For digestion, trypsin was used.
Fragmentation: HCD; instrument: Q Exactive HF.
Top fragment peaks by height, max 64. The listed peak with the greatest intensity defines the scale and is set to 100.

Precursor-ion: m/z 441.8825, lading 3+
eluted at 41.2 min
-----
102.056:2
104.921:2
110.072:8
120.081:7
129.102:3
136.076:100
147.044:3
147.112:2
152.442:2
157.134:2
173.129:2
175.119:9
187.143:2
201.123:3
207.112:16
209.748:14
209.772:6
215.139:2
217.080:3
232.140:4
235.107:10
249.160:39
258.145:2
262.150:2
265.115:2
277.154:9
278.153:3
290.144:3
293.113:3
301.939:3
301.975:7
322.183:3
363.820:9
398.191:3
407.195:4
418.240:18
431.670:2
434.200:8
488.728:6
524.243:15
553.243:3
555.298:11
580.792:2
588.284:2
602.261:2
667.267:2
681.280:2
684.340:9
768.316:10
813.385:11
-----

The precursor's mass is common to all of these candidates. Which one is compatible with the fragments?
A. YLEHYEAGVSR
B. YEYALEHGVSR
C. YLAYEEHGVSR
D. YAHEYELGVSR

C
Tally of matched b and y ions: 6 for A, 8 for B, 12 for C and 5 for D.

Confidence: 0.99
Annotated peaks:
- immonium E, 102.056
- immonium H, 110.072
- immonium Y, 136.076
- y1, 175.119
- int(AY-CO), 207.112
- int(AY), 235.107
- a2, 249.160
- y2, 262.150
- int(YE-CO), 265.115
- b2, 277.154
- y5 2+, 278.153
- int(YE), 293.113
- y7-H2O 2+, 398.191
- y7 2+, 407.195
- y4, 418.240
- y8 2+, 488.728
- y9 2+, 524.243
- y5, 555.298
- y10 2+, 580.792
- y6, 684.340
- y7, 813.385